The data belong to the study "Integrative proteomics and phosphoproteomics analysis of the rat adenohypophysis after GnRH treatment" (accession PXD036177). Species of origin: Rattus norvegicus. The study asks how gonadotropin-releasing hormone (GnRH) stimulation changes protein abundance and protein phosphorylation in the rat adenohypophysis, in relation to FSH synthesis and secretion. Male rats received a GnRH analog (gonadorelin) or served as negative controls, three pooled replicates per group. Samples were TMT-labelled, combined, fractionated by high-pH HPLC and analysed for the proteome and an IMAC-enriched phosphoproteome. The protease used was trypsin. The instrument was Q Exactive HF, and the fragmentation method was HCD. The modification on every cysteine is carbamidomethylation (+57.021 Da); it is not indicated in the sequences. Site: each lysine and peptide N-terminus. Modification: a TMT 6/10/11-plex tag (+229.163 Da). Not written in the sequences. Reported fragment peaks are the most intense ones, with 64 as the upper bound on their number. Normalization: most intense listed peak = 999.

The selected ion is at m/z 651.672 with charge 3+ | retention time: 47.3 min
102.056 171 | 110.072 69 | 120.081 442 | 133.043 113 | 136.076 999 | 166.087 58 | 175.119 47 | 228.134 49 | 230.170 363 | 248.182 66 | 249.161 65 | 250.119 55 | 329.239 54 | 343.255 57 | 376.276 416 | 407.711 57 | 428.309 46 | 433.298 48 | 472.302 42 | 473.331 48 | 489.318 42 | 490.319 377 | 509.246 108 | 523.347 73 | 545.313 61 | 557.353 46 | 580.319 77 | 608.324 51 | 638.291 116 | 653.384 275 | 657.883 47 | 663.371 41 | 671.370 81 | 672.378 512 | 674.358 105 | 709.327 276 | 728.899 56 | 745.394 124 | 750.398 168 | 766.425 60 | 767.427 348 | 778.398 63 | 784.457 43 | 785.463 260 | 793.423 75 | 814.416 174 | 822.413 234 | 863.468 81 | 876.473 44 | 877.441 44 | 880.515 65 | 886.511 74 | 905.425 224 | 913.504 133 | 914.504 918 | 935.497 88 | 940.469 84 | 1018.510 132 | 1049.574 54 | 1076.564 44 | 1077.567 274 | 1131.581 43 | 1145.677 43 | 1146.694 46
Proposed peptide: TVDEACLLLAEYNGR
P(correct): 99%
Other possibilities: none
Calculated mass: 1951.9876 Da | Intensity explained: 33% | Bond coverage: 10 of 14 | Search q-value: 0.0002 | Precursor neutral mass: 1951.994 Da | Order not fixed by the main ion series: T1-D3, Y12-G14
Marked peaks:
136.076	immonium Y
230.170	cleaved tag
709.327	y6
822.413	y7
905.425	b6
102.056	immonium E
1018.510	b7
745.394	b5
638.291	y5
133.043	immonium C(cam)
509.246	y4
674.358	b4
935.497	y8
545.313	b3
175.119	y1